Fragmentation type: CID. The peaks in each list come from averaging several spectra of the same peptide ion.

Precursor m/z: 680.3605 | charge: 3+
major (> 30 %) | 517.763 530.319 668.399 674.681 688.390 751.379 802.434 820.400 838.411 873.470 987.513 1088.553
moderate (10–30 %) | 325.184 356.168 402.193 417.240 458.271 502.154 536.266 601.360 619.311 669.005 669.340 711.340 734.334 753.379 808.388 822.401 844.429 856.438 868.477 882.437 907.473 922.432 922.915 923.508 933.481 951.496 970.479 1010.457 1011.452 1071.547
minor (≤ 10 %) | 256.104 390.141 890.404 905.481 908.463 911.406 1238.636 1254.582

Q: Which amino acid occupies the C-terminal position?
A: Arginine, R.

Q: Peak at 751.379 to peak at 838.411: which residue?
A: The distance between the peaks is 87.032, which fits the residue mass of serine (S), 87.032.

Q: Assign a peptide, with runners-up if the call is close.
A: AHFPINASITNANSAIEIR
ID confidence: 99%
Close rivals: -

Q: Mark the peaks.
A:
- 325.184: internal PIN
- 356.168: b3
- 417.240: y3
- 517.763: b10-H2O²⁺
- 530.319: y4
- 536.266: y10-NH3²⁺
- 601.360: y5
- 619.311: b12²⁺
- 674.681: prec-NH3³⁺
- 688.390: y6
- 711.340: b14-NH3²⁺
- 751.379: b7
- 802.434: y7
- 820.400: b8-H2O
- 838.411: b8
- 856.438: y8-NH3
- 873.470: y8
- 907.473: y17-NH3²⁺
- 923.508: a9
- 933.481: b9-H2O
- 951.496: b9
- 970.479: y9-NH3
- 987.513: y9
- 1088.553: y10